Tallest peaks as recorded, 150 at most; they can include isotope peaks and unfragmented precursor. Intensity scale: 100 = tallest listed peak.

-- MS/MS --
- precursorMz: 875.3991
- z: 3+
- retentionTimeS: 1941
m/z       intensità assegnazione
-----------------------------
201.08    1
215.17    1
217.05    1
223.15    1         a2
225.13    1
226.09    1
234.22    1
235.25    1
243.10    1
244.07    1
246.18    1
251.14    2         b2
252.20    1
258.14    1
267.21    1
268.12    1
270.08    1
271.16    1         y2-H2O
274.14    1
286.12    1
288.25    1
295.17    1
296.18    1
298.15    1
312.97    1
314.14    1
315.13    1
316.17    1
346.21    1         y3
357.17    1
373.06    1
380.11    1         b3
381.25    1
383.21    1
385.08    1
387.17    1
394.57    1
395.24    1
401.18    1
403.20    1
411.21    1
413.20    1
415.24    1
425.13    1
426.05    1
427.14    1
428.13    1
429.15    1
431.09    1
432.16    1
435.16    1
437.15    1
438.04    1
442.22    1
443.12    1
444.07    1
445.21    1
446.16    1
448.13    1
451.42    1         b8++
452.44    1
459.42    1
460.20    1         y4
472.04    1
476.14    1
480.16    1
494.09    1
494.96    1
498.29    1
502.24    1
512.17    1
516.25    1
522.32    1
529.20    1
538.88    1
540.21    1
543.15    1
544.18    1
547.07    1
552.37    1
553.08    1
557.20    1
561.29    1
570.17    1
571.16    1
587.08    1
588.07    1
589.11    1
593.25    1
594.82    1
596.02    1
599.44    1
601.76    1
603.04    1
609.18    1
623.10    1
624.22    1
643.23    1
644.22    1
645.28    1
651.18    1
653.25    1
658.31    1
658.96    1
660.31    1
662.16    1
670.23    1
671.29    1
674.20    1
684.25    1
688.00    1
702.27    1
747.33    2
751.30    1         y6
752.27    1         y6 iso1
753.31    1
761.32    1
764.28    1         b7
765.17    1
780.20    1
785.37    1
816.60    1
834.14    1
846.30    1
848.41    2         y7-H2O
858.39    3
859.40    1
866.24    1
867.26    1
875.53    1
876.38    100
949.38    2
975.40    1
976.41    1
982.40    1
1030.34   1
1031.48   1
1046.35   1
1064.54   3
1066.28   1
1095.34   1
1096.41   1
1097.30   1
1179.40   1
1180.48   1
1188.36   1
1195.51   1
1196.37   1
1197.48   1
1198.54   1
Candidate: LHEDTPAHEWVITNDDYQNGNR
Estimated probability: 99%
Mods: none; Molecular formula: C112H162N34O40; Calculated monoisotopic mass: 2623.1688 Da; Matched intensity: 4%; Bonds covered: 7 of 21; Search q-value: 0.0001; Precursor neutral mass: 2623.175 Da; Order not shown by the fragments: L1-H2, D4-A7, E9-D16, Y17-Q18, G20-R22

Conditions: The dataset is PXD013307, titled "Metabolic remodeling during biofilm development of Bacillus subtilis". Organism: Bacillus subtilis subsp. subtilis NCIB 3610 = ATCC 6051 = DSM 10. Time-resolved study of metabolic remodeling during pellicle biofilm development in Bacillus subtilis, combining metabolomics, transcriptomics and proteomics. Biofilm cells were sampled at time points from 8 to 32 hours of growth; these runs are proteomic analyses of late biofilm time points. Proteolysis was carried out with trypsin. Fragmentation was carried out by HCD. MS2 resolution: low (0.5 m/z tolerance).